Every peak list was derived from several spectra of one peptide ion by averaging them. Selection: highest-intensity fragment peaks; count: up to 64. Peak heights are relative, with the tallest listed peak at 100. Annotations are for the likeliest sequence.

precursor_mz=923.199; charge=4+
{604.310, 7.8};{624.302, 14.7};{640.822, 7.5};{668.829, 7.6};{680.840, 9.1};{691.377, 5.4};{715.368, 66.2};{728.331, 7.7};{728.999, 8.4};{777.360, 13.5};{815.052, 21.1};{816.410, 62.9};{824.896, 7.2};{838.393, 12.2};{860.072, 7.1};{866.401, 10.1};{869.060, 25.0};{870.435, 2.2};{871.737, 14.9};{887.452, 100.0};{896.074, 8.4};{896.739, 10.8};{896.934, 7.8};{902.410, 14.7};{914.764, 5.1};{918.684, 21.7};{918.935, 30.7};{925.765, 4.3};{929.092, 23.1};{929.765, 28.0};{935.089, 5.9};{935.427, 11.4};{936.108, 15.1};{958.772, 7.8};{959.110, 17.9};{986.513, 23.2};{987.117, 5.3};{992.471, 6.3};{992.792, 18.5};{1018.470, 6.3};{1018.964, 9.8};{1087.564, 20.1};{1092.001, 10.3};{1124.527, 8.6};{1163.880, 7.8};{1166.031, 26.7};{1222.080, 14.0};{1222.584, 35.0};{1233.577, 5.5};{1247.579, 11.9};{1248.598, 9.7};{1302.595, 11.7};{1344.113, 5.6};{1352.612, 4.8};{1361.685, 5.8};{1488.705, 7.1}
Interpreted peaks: y6 715.37, y7 +T 816.41, y8 +A 887.45, y9 +V 986.51, y10 +T 1087.56, y11 +C(+57.02) 1247.58, y11++ 624.30, y12++ +I 680.84, b7 691.38, b14++ 668.83, b17++ +PNT 824.90, b21++ 1018.47, b22++ +F 1092.00, b22+++ 728.33, b23+++ +F 777.36, b24++ +I 1222.08, b24+++ 815.05, b26++ +C(+57.02)T 1352.61, b27+++ +V 935.09, b28+++ +A 958.77, b29+++ +T 992.47, b32+++ +PWL 1124.53, y8-NH3 870.44, b19-NH3++ 902.41, b26-NH3++ 1344.11, precursor-H2O++++ 918.68, precursor-NH3++++ 918.94, b27+++ isotope 935.43, b28+++ isotope 959.11, b29+++ isotope 992.79, b21++ isotope 1018.96, b24++ isotope 1222.58, y11 isotope 1248.60
Best hit: KHTAPGVLSMAN(+0.98)AGPNTN(+0.98)GSQFFIC(+57.02)TVATPWLDGK
Est. probability: 45%
Also possible: KHTAPGVLSMANAGPN(+0.98)TN(+0.98)GSQFFIC(+57.02)TVATPWLDGK [35%]

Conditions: The sample was sourced from Zea mays. The experiment used CID for fragmentation.